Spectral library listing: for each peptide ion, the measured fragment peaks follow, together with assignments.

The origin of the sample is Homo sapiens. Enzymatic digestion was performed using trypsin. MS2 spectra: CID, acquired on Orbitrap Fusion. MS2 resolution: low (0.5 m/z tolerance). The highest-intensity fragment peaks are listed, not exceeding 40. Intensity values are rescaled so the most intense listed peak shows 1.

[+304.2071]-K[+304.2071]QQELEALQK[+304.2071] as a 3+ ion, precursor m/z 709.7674
451.35/0.426 [y1]
497.21/0.131
561.58/0.274
562.35/0.277
579.43/0.292 [y2]
580.29/0.125 [y2 13C]
618.28/0.200 [b5^2+]
619.15/0.252
650.71/0.169
669.42/0.092
671.65/0.092
682.83/0.518 [b6^2+]
683.48/0.424
687.51/0.120
688.55/0.199
692.52/0.238 [y3]
693.66/0.188
694.60/0.129
695.45/0.245
696.90/0.190
700.85/0.124
701.50/0.344
704.14/0.431 [parent-H2O^3+]
718.65/0.611 [b7^2+]
761.14/0.205
763.52/0.221 [y4]
775.21/0.477 [b8^2+]
839.28/0.423 [b9^2+]
892.58/0.110 [y5]
895.02/0.191
928.14/0.096
949.94/0.149
976.02/0.134
977.42/0.147
978.22/0.175
984.88/0.639
985.88/1.000
986.89/0.858
987.69/0.364
1005.70/0.104 [y6]
Probability correct: 0.99